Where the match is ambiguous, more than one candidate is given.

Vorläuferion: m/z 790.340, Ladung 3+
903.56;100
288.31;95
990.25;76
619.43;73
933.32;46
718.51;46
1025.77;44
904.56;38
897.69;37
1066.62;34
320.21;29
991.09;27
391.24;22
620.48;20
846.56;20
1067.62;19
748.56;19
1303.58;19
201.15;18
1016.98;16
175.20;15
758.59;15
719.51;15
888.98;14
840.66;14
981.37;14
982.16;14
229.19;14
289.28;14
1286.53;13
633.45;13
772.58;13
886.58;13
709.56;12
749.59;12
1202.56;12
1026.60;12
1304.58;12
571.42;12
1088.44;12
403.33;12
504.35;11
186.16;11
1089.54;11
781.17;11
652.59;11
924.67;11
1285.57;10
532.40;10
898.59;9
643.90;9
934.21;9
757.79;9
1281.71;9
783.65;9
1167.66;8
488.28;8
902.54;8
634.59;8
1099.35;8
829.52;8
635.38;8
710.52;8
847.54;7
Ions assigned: 175.20 y1 +R, 288.31 y2 +L, 403.33 y3 +D, 532.40 y4 +E, 619.43 y5 +S, 718.51 y6 +V, 846.56 y7 +Q, 903.56 y8 +G, 1066.62 y9 +Y, 1167.66 y10 +T, 1281.71 y11 +N, 783.65 y13 2+ +FD[Cation:Na], 840.66 y14 2+ +N, 897.69 y15 2+ +N, 933.32 y16 2+ +A, 990.25 y17 2+ +N, 1025.77 y18 2+ +A, 1099.35 y19 2+ +F, 320.21 b3 +GDF, 391.24 b4 +A, 1088.44 b10, 1202.56 b11 +N, 1303.58 b12 +T, 652.59 b12 2+, 829.52 y7-NH3, 488.28 b5-NH3, 1285.57 b12-H2O, 620.48 y5 isotope, 719.51 y6 isotope, 847.54 y7 isotope, 904.56 y8 isotope, 1067.62 y9 isotope, 1304.58 b12 isotope
Proposed peptide: GDFANANNFDNTYGQVSEDLR with a sodium ion in place of a proton (+21.982 Da) (unlocalised)
Posterior probability: 0.90
Precursor neutral mass: 2367.998 Da

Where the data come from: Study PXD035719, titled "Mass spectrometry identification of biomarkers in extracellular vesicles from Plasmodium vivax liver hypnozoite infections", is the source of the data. Recorded for this sample: material: plasma extracellular vesicles. Protein digestion was performed with trypsin. The mass spectrometer used was Orbitrap Fusion Lumos, with HCD as the fragmentation method. MS2 resolution: low (0.5 m/z tolerance).